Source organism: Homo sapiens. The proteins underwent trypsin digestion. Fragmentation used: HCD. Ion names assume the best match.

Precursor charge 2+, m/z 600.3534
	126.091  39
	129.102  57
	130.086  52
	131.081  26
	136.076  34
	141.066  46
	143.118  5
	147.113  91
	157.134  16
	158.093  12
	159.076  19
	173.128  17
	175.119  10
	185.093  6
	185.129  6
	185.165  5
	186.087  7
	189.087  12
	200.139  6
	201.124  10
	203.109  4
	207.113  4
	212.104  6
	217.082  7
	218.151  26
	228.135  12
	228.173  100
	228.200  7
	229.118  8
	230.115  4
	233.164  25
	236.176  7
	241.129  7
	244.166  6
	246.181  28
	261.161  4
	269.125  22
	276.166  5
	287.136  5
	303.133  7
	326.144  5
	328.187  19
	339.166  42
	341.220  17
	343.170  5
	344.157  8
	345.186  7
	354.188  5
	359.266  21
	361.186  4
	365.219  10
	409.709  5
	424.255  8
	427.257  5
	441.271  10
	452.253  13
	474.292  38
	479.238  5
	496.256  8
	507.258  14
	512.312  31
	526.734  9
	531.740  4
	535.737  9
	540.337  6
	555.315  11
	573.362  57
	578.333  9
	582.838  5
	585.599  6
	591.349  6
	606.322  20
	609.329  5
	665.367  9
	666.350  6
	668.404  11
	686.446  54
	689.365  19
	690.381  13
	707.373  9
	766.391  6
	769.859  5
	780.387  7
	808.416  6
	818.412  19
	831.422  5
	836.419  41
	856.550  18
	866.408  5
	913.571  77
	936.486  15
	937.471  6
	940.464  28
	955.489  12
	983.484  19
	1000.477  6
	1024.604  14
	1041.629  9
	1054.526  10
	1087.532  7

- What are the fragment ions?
  147.113: y1+ +K
246.181: y2+ +V
359.266: y3+ +L
474.292: y4+ +D
573.362: y5+ +V
686.446: y6+ +I
856.550: y7+ +K[+42.0106]
913.571: y8+ +G
1041.629: y9+ +Q
159.076: b2+ +GT
287.136: b3+ +Q
344.157: b4+ +G
129.102: y1-H2O+
130.086: y1-NH3+
228.173: y2-H2O+
1024.604: y9-NH3+
512.312: y9-H2O++
141.066: b2-H2O+
269.125: b3-H2O+
326.144: b4-H2O+
496.256: b5-H2O+
131.081: a2+
591.349: precursor-H2O++
328.187: int(IVD)
341.220: int(GK[+42.0106]I)
427.257: int(VDLV)
441.271: int(IVDL)
126.091: immonium K(ac)-NH3
143.118: immonium K(ac)

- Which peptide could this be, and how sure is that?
  GTQGK[+42.0106]IVDLVK (very likely, 90%)

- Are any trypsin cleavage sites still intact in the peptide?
  No, none.